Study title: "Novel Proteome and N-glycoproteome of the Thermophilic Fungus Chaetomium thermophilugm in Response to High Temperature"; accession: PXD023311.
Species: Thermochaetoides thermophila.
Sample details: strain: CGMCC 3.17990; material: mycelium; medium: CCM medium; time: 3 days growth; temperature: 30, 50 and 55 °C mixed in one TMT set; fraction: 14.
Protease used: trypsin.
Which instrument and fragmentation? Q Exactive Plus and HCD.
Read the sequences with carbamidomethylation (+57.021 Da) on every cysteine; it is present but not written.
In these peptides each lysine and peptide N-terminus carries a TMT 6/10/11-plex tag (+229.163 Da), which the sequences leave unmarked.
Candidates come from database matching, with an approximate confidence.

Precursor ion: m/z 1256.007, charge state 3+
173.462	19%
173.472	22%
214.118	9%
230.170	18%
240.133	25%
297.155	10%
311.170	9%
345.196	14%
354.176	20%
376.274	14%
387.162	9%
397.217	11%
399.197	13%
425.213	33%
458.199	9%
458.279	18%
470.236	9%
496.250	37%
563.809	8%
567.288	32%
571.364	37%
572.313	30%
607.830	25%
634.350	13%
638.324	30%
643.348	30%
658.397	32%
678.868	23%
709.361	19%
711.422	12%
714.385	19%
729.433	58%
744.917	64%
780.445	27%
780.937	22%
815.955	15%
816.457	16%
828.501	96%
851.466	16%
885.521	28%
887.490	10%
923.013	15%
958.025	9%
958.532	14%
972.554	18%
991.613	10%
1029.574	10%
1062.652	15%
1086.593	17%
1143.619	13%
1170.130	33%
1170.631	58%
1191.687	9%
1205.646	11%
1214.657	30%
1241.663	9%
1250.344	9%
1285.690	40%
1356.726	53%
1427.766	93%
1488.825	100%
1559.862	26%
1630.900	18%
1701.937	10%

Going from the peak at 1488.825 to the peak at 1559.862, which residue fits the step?
The step is 71.037; alanine (A) has residue mass 71.037 and matches it.

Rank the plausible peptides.
DLLSAVGSGGGAAAAPAAGGAAAAAAAPAEEAKEEK
Probability correct: 0.99

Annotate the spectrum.
y9 = 1488.825, b6 = 828.501, b15 = 1427.766, y9++ = 744.917, y21++ isotope = 1170.631, b5 = 729.433, b14 = 1356.726, b13 = 1285.690, b3 = 571.364, int PAAGGA = 425.213, y21++ = 1170.130, b4 = 658.397, b12 = 1214.657, b7 = 885.521, y10 = 1559.862, int AAP = 240.133, int PAAGG = 354.176, b8 = 972.554, b2 = 458.279, y11 = 1630.900, whole tag = 230.170, b10 = 1086.593, y11++ isotope = 816.457, y12++ = 851.466, y5 = 1062.652, y11++ = 815.955, b1 = 345.196, y15++ isotope = 958.532, y1 = 376.274, b11 = 1143.619, b5-H2O = 711.422, y22++ = 1205.646, y12 = 1701.937, y4 = 991.613, b9 = 1029.574, int PAAG = 297.155, parent-NH3+++ = 1250.344, y15++ = 958.025, int AAAP = 311.170, y6 = 1191.687, int AAA = 214.118

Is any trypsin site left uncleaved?
Cleavage was missed after K33, for a total of 1.

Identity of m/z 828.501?
It is b6 at m/z 828.501: the first 6 residues (DLLSAV), charge 1+.